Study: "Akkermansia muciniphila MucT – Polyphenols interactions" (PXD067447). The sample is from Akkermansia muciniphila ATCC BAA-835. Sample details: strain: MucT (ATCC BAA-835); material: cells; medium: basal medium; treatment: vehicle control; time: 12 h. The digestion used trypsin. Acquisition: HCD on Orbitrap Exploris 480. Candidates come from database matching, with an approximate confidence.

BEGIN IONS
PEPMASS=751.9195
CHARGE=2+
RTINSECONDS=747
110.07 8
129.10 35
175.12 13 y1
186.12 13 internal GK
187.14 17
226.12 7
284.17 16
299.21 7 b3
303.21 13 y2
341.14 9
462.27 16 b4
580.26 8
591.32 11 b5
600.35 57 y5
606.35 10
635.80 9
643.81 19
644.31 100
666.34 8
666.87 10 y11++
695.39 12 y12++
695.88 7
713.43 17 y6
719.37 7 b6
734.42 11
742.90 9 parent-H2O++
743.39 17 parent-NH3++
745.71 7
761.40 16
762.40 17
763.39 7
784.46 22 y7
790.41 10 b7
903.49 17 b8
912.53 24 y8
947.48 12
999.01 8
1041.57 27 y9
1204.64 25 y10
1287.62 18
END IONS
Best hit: LGKYEQAIPAEKR
Confidence: 0.99
Formula: C67H111N19O20
Calculated monoisotopic mass: 1501.8253 Da
Matched intensity: 48%
Bonds covered: 10 of 12
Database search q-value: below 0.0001
Species: Akkermansia muciniphila